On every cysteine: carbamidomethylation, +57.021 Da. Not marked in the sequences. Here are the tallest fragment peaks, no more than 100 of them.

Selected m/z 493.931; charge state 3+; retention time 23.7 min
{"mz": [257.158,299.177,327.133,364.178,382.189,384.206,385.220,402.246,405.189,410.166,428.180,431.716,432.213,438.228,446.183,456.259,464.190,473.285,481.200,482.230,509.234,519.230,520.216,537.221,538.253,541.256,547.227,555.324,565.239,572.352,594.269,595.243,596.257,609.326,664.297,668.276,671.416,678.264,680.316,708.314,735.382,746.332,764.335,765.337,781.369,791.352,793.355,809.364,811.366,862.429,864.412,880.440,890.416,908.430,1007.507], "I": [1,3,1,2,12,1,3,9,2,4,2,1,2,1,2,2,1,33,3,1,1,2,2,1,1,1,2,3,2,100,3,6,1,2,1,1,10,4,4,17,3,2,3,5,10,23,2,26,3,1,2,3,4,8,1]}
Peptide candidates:
* IMHPDNTVVAQVR: 99%
Modified residues: none
Share of listed intensity explained: 81%
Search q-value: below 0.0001
Taxon: Flavobacterium johnsoniae
Labelled peaks: y5 at 572.352; y4 at 473.285; b7 at 809.364; b7-18 at 791.352; b6 at 708.314; b3 at 382.189; a7 at 781.369; y6 at 671.416; y3 at 402.246; b8 at 908.430; b8-18 at 890.416; a6 at 680.316; a8 at 880.440; y5-17 at 555.324; b5 at 594.269; y3-17 at 385.220; internal PDNT at 428.180; y4-17 at 456.259; b7^2 at 405.189; y11-18^2 at 609.326; b3-18 at 364.178; b9 at 1007.507; internal PDN at 327.133; internal HPDN at 464.190; y2-17 at 257.158

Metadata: This one is from Flavobacterium johnsoniae. Proteolytic enzyme: trypsin. These spectra were measured on timsTOF Pro.